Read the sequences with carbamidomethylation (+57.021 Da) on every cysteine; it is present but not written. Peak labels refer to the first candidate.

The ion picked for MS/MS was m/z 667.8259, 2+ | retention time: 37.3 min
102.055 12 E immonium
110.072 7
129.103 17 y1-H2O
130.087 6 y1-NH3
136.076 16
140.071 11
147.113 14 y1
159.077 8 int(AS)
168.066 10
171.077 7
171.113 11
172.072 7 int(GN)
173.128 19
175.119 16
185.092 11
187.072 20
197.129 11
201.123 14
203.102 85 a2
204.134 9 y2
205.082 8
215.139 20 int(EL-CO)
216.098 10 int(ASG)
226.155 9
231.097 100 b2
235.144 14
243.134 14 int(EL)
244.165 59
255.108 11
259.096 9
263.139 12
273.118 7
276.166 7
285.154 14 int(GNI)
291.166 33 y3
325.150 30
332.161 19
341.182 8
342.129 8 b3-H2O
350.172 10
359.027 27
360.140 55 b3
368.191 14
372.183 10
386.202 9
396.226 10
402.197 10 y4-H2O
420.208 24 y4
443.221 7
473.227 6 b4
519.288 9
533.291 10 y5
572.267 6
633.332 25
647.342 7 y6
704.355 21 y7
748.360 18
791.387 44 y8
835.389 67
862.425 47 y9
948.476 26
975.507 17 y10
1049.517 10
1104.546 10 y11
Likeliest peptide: TEELASGNIESGK (prob. 99%)
PTMs: none | Theoretical neutral mass: 1333.6361 Da | Precursor mass error: +0.8 ppm | Explained intensity: 51% | Bond coverage: 11 of 12 | Precursor neutral mass: 1333.637 Da | Order not fixed by the main ion series: T1-E2

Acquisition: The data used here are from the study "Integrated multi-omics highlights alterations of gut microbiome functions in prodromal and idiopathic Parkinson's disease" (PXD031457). Sample details: organism: human gut metagenome; material: feces. Digested with trypsin. The instrument used was Q Exactive HF.